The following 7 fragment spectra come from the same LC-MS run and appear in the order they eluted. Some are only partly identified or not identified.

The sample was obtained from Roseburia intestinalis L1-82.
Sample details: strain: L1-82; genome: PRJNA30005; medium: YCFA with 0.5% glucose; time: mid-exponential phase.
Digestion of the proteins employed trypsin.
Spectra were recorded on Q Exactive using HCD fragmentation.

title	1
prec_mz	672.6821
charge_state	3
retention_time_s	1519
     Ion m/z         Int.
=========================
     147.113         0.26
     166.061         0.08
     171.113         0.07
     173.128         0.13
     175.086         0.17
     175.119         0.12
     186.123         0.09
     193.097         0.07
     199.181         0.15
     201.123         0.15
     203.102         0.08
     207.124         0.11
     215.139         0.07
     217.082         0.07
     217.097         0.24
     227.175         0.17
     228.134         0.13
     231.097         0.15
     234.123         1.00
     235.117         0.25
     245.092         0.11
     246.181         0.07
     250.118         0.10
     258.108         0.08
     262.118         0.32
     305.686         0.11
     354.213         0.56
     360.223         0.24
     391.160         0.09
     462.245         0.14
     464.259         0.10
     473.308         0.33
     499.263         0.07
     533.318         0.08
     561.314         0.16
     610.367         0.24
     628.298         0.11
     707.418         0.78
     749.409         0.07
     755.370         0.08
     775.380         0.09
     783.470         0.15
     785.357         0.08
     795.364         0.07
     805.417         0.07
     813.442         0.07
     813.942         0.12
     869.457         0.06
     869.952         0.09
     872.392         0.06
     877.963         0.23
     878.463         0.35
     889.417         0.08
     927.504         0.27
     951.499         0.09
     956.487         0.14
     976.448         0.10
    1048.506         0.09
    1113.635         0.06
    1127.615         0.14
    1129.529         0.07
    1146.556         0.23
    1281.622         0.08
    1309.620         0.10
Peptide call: NFEQVRN[+0.9840]SIGYPHLNVK - good
Explained intensity: 75% | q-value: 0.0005 | Protein match: 1-deoxy-D-xylulose-5-phosphate synthase (dxs_1, C7GFA2) | Species: Roseburia intestinalis | Order not fixed by the main ion series: V5-N7
Peak annotations: 147.113 y1 +K | 246.181 y2 +V | 360.223 y3 +N | 473.308 y4 +L | 610.367 y5 +H | 305.686 y5(2+) | 707.418 y6 +P | 354.213 y6(2+) | 927.504 y8 +GY | 464.259 y8(2+) | 1127.615 y10 +SI | 749.409 y13(2+) +VRN[+0.9840] | 813.442 y14(2+) +Q | 877.963 y15(2+) +E | 951.499 y16(2+) +F | 262.118 b2 +NF | 391.160 b3 +E | 889.417 b7 | 976.448 b8 +S | 1146.556 b10 +IG | 1309.620 b11 +Y | 869.457 y15-NH3(2+) | 245.092 b2-NH3 | 872.392 b7-NH3 | 1129.529 b10-NH3 | 234.123 a2 | 1281.622 a11 | 171.113 int IG | 173.128 int SI-CO | 201.123 int SI | 207.124 int PH-CO | 228.134 int QV | 235.117 int PH | 258.108 int EQ | 462.245 int PHLN | 499.263 int QVRN[+0.9840] | 561.314 int PHLNV | 813.942 y14(2+) 13C | 869.952 y15-NH3(2+) 13C | 878.463 y15(2+) 13C

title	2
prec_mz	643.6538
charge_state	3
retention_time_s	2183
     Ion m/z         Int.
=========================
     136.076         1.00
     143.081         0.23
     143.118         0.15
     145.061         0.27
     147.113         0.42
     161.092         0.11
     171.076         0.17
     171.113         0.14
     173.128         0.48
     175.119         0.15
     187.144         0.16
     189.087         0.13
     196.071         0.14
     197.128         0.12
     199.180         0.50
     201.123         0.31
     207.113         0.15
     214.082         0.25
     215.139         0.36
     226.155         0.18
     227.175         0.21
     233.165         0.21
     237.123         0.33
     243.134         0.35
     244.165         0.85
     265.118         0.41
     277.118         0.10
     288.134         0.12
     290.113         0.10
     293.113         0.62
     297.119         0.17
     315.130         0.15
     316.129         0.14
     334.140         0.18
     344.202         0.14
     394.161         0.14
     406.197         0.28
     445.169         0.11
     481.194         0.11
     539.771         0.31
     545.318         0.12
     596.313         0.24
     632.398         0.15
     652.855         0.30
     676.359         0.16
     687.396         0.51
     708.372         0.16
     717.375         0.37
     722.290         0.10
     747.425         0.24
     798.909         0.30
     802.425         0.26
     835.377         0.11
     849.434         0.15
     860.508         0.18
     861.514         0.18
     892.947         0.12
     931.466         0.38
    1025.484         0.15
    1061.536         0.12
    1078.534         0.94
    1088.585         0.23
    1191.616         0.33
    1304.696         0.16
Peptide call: GSSTYELIFEDC[+57.0215]R[+14.0157]IPK - good
Explained intensity: 71% | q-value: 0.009 | Protein match: Acyl-CoA dehydrogenase, C-terminal domain protein (bcd, C7G575) | Species: Roseburia intestinalis | Order not fixed by the main ion series: G1-S2, C12-I14
Peak annotations: 147.113 y1 +K | 244.165 y2 +P | 687.396 y5 +C[+57.0215]R[+14.0157]I | 344.202 y5(2+) | 802.425 y6 +D | 931.466 y7 +E | 1078.534 y8 +F | 539.771 y8(2+) | 1191.616 y9 +I | 596.313 y9(2+) | 1304.696 y10 +L | 652.855 y10(2+) | 717.375 y11(2+) +E | 798.909 y12(2+) +Y | 849.434 y13(2+) +T | 892.947 y14(2+) +S | 145.061 b2 +GS | 226.155 y2-H2O | 708.372 y11-H2O(2+) | 214.082 b3-H2O | 315.130 b4-H2O | 161.092 int ST-CO | 171.076 int ST-H2O | 189.087 int ST | 199.180 int LI-CO | 215.139 int EL-CO | 227.175 int LI | 237.123 int TY-CO | 243.134 int EL | 265.118 int TY | 277.118 int FE | 293.113 int YE | 394.161 int TYE | 406.197 int YEL | 481.194 int STYE | 136.076 imm Y

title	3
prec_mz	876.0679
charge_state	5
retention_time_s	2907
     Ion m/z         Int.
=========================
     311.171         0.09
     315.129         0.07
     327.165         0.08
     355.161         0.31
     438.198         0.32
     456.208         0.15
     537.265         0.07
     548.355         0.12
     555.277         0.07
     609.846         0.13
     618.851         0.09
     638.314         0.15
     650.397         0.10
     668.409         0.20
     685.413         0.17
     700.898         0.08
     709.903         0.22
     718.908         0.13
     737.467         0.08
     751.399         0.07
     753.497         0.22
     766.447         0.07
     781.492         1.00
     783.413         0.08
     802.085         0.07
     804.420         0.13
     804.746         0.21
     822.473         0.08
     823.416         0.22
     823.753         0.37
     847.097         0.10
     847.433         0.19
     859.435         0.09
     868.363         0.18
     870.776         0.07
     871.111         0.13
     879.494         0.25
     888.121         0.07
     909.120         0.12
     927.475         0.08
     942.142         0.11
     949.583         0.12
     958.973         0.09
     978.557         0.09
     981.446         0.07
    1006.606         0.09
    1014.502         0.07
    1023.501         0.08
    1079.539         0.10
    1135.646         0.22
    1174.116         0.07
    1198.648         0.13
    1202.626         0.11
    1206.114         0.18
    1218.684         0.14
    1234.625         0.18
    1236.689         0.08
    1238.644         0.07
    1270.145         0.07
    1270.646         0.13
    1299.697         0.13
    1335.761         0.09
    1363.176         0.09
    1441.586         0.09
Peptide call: LRPTVTIPAGETVTLVDAAGPGVIQHM[+15.9949]WFTGYVGHHFIIR at M+3 - good or LRPTVTIPAGETVTLVDAAGPGVIQHMW[+15.9949]FTGYVGHHFIIR at M+3 - speculative
The doubt is over which residue is modified.
Explained intensity: 76% | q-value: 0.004 | Order not fixed by the main ion series: L1-T6, P8-A9, P21-V23, I24-Q25, H26-F29, G31-Y32, F37-R40
Peak annotations for the first candidate: 548.355 y4 | 685.413 y5 +H | 822.473 y6 +H | 879.494 y7 +G | 978.557 y8 +V | 1198.648 y10 +GY | 1299.697 y11 +T | 958.973 y15(2+) | 1079.539 y17(2+) +IQ | 1206.114 y20(2+) +PGV | 1234.625 y21(2+) +G | 823.416 y21(3+) | 1270.145 y22(2+) +A | 847.097 y22(3+) | 870.776 y23(3+) +A | 1363.176 y24(2+) +D | 909.120 y24(3+) | 942.142 y25(3+) +V | 668.409 b6 | 781.492 b7 +I | 949.583 b9 +PA | 1006.606 b10 +G | 1135.646 b11 +E | 1236.689 b12 +T | 618.851 b12(2+) | 1335.761 b13 +V | 718.908 b14(2+) +T | 1174.116 y20-CH4SO(2+) | 1202.626 y21-CH4SO(2+) | 650.397 b6-H2O | 1218.684 b12-H2O | 609.846 b12-H2O(2+) | 709.903 b14-H2O(2+) | 766.447 b15-H2O(2+) | 753.497 a7 | 311.171 int GPGV | 315.129 int DAAG | 355.161 int PAGE | 456.208 int PAGET | 555.277 int PAGETV | 823.753 y21(3+) 13C | 847.433 y22(3+) 13C | 871.111 y23(3+) 13C | 1270.646 y22(2+) 13C

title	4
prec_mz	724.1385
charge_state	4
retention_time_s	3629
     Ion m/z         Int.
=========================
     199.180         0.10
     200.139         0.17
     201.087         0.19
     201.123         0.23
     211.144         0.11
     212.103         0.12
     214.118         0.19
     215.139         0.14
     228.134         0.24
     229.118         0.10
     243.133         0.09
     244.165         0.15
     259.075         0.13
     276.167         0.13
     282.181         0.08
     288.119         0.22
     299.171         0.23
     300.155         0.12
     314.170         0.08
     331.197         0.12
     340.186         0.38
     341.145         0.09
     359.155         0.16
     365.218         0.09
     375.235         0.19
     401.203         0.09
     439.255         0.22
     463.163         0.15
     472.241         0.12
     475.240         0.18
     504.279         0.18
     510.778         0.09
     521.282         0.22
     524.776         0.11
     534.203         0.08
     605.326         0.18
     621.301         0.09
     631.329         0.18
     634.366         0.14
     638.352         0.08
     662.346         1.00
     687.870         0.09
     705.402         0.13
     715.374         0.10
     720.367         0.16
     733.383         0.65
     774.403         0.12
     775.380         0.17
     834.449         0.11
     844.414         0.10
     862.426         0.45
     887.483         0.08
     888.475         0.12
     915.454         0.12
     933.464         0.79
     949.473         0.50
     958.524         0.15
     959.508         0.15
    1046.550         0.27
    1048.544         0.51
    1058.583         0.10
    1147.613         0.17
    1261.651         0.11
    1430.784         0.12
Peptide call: INGHVLAEDVVNLATGEIIAEAGTEVTR at M+2 - firm
Explained intensity: 73% | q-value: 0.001 | Protein match: DNA-directed RNA polymerase subunit beta (rpoB, C7GG93) | Species: Roseburia intestinalis | Order not fixed by the main ion series: I1-N2, G3-V5, A14-I18, T27-R28
Peak annotations: 276.167 y2 +TR | 375.235 y3 +V | 504.279 y4 +E | 605.326 y5 +T | 662.346 y6 +G | 733.383 y7 +A | 862.426 y8 +E | 933.464 y9 +A | 1046.550 y10 +I | 228.134 b2 +IN | 521.282 b5 +GHV | 634.366 b6 +L | 705.402 b7 +A | 834.449 b8 +E | 949.473 b9 +D | 475.240 b9(2+) | 1048.544 b10 +V | 524.776 b10(2+) | 1147.613 b11 +V | 1261.651 b12 +N | 631.329 b12(2+) | 687.870 b13(2+) +L | 715.374 y7-H2O | 844.414 y8-H2O | 915.454 y9-H2O | 200.139 a2 | 201.087 int AE | 201.123 int VT | 214.118 int VN | 215.139 int EI-CO | 229.118 int EV | 243.133 int EI | 288.119 int TGE | 299.171 int NLA | 300.155 int GEI | 314.170 int LAE | 359.155 int ATGE | 401.203 int TGEI

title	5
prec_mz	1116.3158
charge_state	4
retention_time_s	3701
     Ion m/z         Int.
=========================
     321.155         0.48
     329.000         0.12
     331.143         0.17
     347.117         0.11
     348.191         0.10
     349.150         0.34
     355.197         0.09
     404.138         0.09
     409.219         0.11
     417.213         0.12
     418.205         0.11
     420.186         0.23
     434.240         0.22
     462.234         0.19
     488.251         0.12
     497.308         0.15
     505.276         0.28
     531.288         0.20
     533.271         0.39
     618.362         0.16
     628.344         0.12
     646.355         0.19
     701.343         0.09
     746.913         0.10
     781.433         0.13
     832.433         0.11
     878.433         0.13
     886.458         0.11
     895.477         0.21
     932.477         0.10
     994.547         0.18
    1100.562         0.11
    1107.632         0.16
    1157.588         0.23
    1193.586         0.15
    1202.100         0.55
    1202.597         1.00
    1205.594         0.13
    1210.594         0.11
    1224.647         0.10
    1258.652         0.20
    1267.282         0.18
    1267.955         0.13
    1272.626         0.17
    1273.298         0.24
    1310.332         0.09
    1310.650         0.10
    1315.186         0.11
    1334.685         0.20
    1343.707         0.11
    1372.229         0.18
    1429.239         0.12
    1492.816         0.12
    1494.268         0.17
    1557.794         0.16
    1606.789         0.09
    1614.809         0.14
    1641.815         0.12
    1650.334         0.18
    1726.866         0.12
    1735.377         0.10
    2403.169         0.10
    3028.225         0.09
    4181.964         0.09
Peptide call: GAGYIALWC[+57.0215]GIANGAEDILLPEKYDYDEQKLVNHIIENR at M+1 - firm
Explained intensity: 73% | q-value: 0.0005 | Protein match: ATP-dependent 6-phosphofructokinase (pfkA, C7G6D2) | Species: Roseburia intestinalis | Order not fixed by the main ion series: G1-Y4, G10-I11, G14-E16, D17-I18, P21-D27, E28-Q29, E37-R39
Peak annotations: 418.205 y3 +ENR | 531.288 y4 +I | 781.433 y6 +HI | 895.477 y7 +N | 994.547 y8 +V | 1107.632 y9 +L | 618.362 y10(2+) +K | 1492.816 y12 +EQ | 746.913 y12(2+) | 2403.169 y19 | 1202.100 y19(2+) | 1258.652 y20(2+) +L | 1315.186 y21(2+) +L | 1429.239 y23(2+) +DI | 1557.794 y26(2+) +GAE | 1614.809 y27(2+) +N | 1650.334 y28(2+) +A | 1100.562 y28(3+) | 1735.377 y30(2+) +GI | 1210.594 y31(3+) +C[+57.0215] | 1272.626 y32(3+) +W | 1310.332 y33(3+) +L | 349.150 b4 | 462.234 b5 +I | 533.271 b6 +A | 646.355 b7 +L | 832.433 b8 +W | 1273.298 b34(3+) | 878.433 y7-NH3 | 1193.586 y19-NH3(2+) | 1641.815 y28-NH3(2+) | 1726.866 y30-NH3(2+) | 331.143 b4-H2O | 628.344 b7-H2O | 321.155 a4 | 434.240 a5 | 505.276 a6 | 347.117 int WC[+57.0215] | 348.191 int YIA | 355.197 int PEK | 404.138 int WC[+57.0215]G | 1202.597 y19(2+) 13C

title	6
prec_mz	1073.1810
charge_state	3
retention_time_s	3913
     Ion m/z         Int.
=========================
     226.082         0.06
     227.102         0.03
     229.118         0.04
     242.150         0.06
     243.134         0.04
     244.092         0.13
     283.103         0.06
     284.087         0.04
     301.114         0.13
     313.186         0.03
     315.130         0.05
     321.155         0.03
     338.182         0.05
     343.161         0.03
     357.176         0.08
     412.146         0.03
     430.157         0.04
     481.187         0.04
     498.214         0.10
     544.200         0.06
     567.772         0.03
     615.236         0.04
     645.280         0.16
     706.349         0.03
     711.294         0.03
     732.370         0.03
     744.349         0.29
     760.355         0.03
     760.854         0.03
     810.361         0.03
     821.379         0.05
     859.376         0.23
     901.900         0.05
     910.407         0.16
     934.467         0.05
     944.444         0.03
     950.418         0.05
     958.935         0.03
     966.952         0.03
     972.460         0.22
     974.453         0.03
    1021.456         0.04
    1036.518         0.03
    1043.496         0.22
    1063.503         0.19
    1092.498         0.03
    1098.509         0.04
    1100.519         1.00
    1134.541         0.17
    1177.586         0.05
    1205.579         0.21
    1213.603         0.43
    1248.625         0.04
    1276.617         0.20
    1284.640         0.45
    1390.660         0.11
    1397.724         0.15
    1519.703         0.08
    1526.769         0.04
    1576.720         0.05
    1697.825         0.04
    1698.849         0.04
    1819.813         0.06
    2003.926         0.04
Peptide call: LSSDFRDLEAAANEGNELAIGAIDVFC[+57.0215]YR at M+1 - firm
Explained intensity: 91% | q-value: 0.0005 | Protein match: Acetate kinase (ackA, C7GEX0) | Species: Roseburia intestinalis | Order not fixed by the main ion series: L1-R6, Y28-R29
Peak annotations: 338.182 y2 +YR | 498.214 y3 +C[+57.0215] | 645.280 y4 +F | 744.349 y5 +V | 859.376 y6 +D | 972.460 y7 +I | 1043.496 y8 +A | 1100.519 y9 +G | 1213.603 y10 +I | 1284.640 y11 +A | 1397.724 y12 +L | 1526.769 y13 +E | 1697.825 y15 +GN | 706.349 b6 | 821.379 b7 +D | 934.467 b8 +L | 1063.503 b9 +E | 1134.541 b10 +A | 567.772 b10(2+) | 1205.579 b11 +A | 1276.617 b12 +A | 1390.660 b13 +N | 1519.703 b14 +E | 760.355 b14(2+) | 1576.720 b15 +G | 1819.813 b17 +NE | 910.407 b17(2+) | 966.952 b18(2+) +L | 2003.926 b19 +A | 321.155 y2-NH3 | 481.187 y3-NH3 | 901.900 b17-NH3(2+) | 1177.586 a11 | 1248.625 a12 | 226.082 int NE-H2O | 229.118 int DL | 242.150 int AIG | 243.134 int LE | 244.092 int NE | 283.103 int NEG-H2O | 301.114 int NEG | 313.186 int AIGA | 315.130 int ANE | 343.161 int EAAA | 357.176 int NEL | 430.157 int EGNE | 760.854 b14(2+) 13C

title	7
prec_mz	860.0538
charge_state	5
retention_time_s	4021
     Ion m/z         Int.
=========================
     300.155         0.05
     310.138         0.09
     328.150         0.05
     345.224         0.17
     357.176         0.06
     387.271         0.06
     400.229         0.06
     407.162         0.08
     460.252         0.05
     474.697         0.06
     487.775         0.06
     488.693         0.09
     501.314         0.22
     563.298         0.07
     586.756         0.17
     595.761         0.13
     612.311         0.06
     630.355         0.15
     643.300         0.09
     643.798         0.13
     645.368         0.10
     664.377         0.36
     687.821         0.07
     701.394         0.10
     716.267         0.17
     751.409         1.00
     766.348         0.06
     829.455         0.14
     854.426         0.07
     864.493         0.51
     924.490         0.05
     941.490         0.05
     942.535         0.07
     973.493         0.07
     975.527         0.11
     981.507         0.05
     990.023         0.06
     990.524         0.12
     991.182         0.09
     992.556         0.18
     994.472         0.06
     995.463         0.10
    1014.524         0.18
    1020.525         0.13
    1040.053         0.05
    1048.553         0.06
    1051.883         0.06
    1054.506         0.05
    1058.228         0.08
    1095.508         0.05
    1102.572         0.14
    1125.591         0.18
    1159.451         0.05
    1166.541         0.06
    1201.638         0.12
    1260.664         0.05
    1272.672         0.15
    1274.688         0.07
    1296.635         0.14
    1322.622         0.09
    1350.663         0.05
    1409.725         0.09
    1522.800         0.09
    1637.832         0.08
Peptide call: AIWNFAHVDLELIDKN[+0.9840]VVVENVHLSDSLMQLSYNIVR at M+1 - tentative or AIWNFAHVDLELIDKNVVVEN[+0.9840]VHLSDSLMQLSYNIVR at M+1 - speculative or AIWNFAHVDLELIDKNVVVENVHLSDSLMQLSYNIVR at M+2 - speculative
Either deamidation, or the instrument picked a heavier isotope.
Protein match: Redox-sensing transcriptional repressor Rex (rex, C7GH79) | Species: Roseburia intestinalis
Peak annotations for the first candidate: 387.271 y3 +IVR | 501.314 y4 +N | 664.377 y5 +Y | 751.409 y6 +S | 864.493 y7 +L | 992.556 y8 +Q | 1054.506 b9 | 1296.635 b11 +LE | 1409.725 b12 +L | 1522.800 b13 +I | 1637.832 b14 +D | 990.524 b17(2+) +KN[+0.9840]V | 1040.053 b18(2+) +V | 1260.664 b22(2+) | 1020.525 b27(3+) | 1058.228 b28(3+) +L | 975.527 y8-NH3 | 487.775 y8-H2O(2+) | 981.507 b17-H2O(2+)